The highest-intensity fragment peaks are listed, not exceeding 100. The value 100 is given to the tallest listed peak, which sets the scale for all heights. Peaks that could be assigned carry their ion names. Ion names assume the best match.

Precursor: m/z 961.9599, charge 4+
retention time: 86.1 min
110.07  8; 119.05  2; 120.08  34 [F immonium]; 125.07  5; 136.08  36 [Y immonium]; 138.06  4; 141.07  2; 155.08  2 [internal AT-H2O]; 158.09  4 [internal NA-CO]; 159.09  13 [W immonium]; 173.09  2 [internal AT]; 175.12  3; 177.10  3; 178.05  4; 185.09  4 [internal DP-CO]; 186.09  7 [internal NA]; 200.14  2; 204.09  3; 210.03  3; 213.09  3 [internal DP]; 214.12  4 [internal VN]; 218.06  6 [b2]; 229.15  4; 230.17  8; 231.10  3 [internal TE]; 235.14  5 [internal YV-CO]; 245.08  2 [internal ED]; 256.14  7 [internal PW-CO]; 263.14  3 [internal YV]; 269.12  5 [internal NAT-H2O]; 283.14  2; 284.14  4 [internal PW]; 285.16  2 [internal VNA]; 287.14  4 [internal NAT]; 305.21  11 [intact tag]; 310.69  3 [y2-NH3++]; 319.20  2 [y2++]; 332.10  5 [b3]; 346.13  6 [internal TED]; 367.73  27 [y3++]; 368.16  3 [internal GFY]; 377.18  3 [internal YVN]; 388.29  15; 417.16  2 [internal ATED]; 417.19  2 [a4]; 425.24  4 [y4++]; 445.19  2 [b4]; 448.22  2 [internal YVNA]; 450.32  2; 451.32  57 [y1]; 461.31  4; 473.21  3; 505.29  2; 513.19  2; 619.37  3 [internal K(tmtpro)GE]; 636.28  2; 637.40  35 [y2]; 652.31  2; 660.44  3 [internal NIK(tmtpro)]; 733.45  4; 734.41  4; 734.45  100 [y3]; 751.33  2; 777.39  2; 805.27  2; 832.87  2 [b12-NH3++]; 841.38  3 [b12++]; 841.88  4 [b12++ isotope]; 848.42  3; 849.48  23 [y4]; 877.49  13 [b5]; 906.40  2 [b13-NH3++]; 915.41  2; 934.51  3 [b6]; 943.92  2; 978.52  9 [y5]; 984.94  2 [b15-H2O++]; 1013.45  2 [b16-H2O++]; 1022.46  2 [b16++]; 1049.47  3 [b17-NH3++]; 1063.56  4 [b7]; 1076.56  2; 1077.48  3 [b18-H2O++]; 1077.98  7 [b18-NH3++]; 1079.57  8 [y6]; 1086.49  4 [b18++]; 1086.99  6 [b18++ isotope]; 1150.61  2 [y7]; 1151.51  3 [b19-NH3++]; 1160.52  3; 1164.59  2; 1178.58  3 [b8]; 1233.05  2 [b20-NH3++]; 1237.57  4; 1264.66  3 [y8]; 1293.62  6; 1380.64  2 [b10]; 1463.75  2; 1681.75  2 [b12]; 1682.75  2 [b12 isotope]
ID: GC(cam)NIK(tmtpro)GEDDSWDFGTGAGFYVNATEDPWK(tmtpro) (confidence 99%)
Modifications: carbamidomethylation on C2, a TMTpro tag on K5 and a TMTpro tag on K29
Calculated monoisotopic mass: 3843.7972 Da
Error: +3.5 ppm
Cleavages seen: 19 of 28
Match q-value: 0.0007
Protein: S-formylglutathione hydrolase (Esd, Q9R0P3)
Residues: 87-115
Organism: Mus musculus

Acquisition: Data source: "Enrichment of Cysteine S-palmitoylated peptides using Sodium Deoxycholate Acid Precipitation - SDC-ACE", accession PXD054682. The study covers Acyrthosiphon pisum and Mus musculus. Sample conditions: material: tissue membrane protein fraction (pooled TMT mix of six tissues); tmt channels: kidney, heart, brain, liver, brown adipose tissue, white adipose tissue (2 replicates each), tissue mixture; extract: SDC-ACE enriched de-palmitoylated peptides; method: TMTpro labelling, high pH RP fractionation, Orbitrap Exploris 480, HCD; fraction: high pH fraction 04. Digest: trypsin. Method used for fragmentation: HCD.